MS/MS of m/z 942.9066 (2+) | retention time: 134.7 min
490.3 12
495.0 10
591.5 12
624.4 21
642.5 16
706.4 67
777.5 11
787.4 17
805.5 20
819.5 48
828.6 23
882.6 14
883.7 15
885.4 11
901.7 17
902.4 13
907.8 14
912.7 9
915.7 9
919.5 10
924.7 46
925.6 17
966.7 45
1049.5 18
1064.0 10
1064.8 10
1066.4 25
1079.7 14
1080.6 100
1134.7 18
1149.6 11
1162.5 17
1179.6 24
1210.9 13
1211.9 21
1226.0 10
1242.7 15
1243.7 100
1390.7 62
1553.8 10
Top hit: TDDYFYNFIDTYGDK(+8)
ID confidence: almost certain, 99%
Other possibilities: n/a
Chemical formula: C81[13C]6H113N15[15N]2O30 | Precursor error: +0.3 ppm | Matched intensity: 68% | Bonds covered: 9 of 14 | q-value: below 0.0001 | Observed mass: 1883.799 Da
Peaks accounted for:
490.3 12 y4
495.0 10 ?
591.5 12 y5
624.4 21 b5-H2O
642.5 16 b5
706.4 67 y6
777.5 11 y12^2+ or a6
787.4 17 b6-H2O
805.5 20 b6
819.5 48 y7
828.6 23 ?
882.6 14 ?
883.7 15 ?
885.4 11 ?
901.7 17 ?
902.4 13 b7-NH3
907.8 14 ?
912.7 9 ?
915.7 9 ?
919.5 10 b7
924.7 46 ?
925.6 17 ?
966.7 45 y8
1049.5 18 b8-NH3
1064.0 10 ?
1064.8 10 ?
1066.4 25 b8
1079.7 14 ?
1080.6 100 y9
1134.7 18 ?
1149.6 11 ?
1162.5 17 b9-NH3
1179.6 24 b9
1210.9 13 ?
1211.9 21 ?
1226.0 10 ?
1242.7 15 ?
1243.7 100 y10
1390.7 62 y11
1553.8 10 y12

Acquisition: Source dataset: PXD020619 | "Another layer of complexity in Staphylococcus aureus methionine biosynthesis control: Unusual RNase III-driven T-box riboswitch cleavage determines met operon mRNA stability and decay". The biological material was derived from Staphylococcus aureus subsp. aureus str. Newman. The peptides come from proteins digested with trypsin. The fragmentation method was CID. Fragments were measured at unit resolution, so match them within 0.5 m/z.